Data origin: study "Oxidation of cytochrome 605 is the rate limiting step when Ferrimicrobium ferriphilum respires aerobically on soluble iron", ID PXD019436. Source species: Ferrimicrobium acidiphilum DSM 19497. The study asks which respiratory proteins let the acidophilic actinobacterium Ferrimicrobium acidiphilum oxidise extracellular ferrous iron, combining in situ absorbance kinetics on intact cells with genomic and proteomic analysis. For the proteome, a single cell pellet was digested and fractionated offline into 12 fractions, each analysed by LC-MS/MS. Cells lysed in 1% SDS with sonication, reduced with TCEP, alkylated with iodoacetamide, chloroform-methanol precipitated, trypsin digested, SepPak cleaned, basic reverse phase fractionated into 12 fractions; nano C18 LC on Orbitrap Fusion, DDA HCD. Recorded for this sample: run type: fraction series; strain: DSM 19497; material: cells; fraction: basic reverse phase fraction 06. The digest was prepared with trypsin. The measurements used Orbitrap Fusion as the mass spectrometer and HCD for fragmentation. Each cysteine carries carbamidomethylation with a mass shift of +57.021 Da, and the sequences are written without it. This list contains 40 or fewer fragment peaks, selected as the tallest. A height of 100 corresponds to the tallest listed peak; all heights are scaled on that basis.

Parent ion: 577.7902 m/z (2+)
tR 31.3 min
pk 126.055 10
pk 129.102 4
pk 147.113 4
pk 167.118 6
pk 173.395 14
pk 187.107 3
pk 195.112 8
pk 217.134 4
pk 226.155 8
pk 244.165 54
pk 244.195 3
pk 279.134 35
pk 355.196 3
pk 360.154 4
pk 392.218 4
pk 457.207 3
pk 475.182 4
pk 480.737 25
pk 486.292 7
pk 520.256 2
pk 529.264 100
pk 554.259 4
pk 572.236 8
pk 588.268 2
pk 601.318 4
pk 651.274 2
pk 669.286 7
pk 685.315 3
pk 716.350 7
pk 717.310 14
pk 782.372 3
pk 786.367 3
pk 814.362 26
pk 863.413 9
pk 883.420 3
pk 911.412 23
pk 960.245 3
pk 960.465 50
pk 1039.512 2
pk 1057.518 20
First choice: PPPFDDLEPK, probability 0.99
Molecular formula: C54H79N11O17
Error: +0.3 ppm
Intensity explained: 79%
Backbone bonds with an ion: 9 of 9
Protein: ATP synthase subunit beta (atpD1, A0A0D8FYN2)
Species: Ferrimicrobium acidiphilum
Measured neutral mass: 1153.566 Da
Order not fixed by the main ion series: none
Assigned peaks:
129.102,y1-H2O
147.113,y1
167.118,a2
195.112,b2
226.155,y2-H2O
244.165,y2
355.196,y3-H2O
360.154,int. PFD
457.207,int. PPFD
475.182,int. PFDD
480.737,y8++
486.292,y4
520.256,y9-H2O++
529.264,y9++
554.259,b5
572.236,int. PPFDD
588.268,int. PFDDL
601.318,y5
651.274,b6-H2O
669.286,b6
685.315,int. PPFDDL
716.350,y6
717.310,int. PFDDLE
782.372,b7
863.413,y7
883.420,a8
911.412,b8
960.465,y8
1039.512,y9-H2O
1057.518,y9